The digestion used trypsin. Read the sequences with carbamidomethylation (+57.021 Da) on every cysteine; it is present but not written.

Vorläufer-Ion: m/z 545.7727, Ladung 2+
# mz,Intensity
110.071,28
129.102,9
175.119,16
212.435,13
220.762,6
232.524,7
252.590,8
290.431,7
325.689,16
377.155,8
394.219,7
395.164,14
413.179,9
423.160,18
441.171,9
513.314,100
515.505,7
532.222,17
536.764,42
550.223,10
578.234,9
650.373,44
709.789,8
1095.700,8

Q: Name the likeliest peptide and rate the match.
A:
- ESSHHPLQR: 99%

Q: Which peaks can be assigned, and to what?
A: 110.071 (imm(H)), 175.119 (y1), 325.689 (y5++), 394.219 (y6++), 413.179 (a4), 423.160 (b4-H2O), 441.171 (b4), 513.314 (y4), 536.764 (prec-H2O++), 578.234 (b5), 650.373 (y5)

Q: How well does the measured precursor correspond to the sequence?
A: From the calculated m/z, 545.7731, an error of -0.6 ppm follows.

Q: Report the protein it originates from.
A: Protein phosphatase 1 regulatory subunit 29 (Elfn2, Q68FM6), residues 611 to 619.

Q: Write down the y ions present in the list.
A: y1, y4, y5 and y6.